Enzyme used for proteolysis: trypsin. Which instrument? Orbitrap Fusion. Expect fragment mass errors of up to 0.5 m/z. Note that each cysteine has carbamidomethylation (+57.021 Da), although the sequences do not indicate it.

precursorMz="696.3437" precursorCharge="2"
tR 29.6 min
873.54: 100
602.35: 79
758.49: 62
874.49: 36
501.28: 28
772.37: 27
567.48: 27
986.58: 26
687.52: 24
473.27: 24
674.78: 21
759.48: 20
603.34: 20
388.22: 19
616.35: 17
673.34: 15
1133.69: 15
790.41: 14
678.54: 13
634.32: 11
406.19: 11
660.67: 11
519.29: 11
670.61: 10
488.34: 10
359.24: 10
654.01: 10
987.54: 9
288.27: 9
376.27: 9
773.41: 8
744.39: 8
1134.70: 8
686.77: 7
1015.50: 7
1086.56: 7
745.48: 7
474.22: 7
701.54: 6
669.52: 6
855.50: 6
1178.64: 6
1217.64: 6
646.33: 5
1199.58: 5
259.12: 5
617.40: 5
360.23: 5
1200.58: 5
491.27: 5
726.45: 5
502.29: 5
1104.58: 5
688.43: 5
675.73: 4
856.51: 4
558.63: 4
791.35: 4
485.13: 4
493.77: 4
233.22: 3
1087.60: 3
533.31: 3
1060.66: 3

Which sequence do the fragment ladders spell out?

From precursor m/z 696.3437 and charge 2+, the neutral mass comes to 1390.673 Da.

y ions read from the C-terminal end; the starting point is water plus a proton (19.018):
y2 288.27: +269.25 = a gap that fits L/I + R (order open)
y3 359.24: +70.97 = A
y4 488.34: +129.10 = E
y5 602.35: +114.01 = N
y6 701.54: +99.19 = V
y7 758.49: +56.95 = G
y8 873.54: +115.05 = D
y9 986.58: +113.04 = L/I
y10 1133.69: +147.11 = F
From the final y ion to the full peptide (MH+): 257.99 = tentatively E + E

In the b series, reading runs from the N-terminus and begins at a proton (1.007):
b2 259.12: +258.11 = tentatively E + E
b3 406.19: +147.07 = F
b4 519.29: +113.10 = L/I
b5 634.32: +115.03 = D
b ion 790.41: +156.09 = a gap that fits R, or G + V (order open)
b ion 1104.58: +314.17 = a gap that fits K/Q + W (order open)
b ion 1217.64: +113.06 = L/I
Whole peptide (MH+, less water) minus the last b ion: 156.03 = R

Partial sequence: (258.11 Da)FLDGVNEALR. L stands for leucine or isoleucine, which have the same mass.

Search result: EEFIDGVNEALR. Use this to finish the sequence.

The gap of 258.11 is EE, calculated 258.085.
Whole peptide: calculated 1390.673 Da, measured 1390.673.

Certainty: 0.99
Fragment annotation:
ion	m/z
b(2)	259.12
y(2)	288.27
y(3)	359.24
b(3)-H2O	388.22
b(3)	406.19
y(4)	488.34
a(4)	491.27
y(9)++	493.77
b(4)-H2O	501.28
b(4)	519.29
y(10)++	567.48
y(5)	602.35
y(5) isotope	603.34
b(5)-H2O	616.35
b(5)-H2O isotope	617.40
b(5)	634.32
b(6)-H2O	673.34
precursor-H2O++	687.52
y(6)	701.54
y(7)	758.49
y(7) isotope	759.48
b(7)-H2O	772.37
b(7)-H2O isotope	773.41
b(7)	790.41
b(7) isotope	791.35
y(8)-H2O	855.50
y(8)	873.54
y(8) isotope	874.49
y(9)	986.58
y(9) isotope	987.54
b(9)-H2O	1015.50
b(10)-H2O	1086.56
b(10)	1104.58
y(10)	1133.69
y(10) isotope	1134.70
b(11)-H2O	1199.58
b(11)	1217.64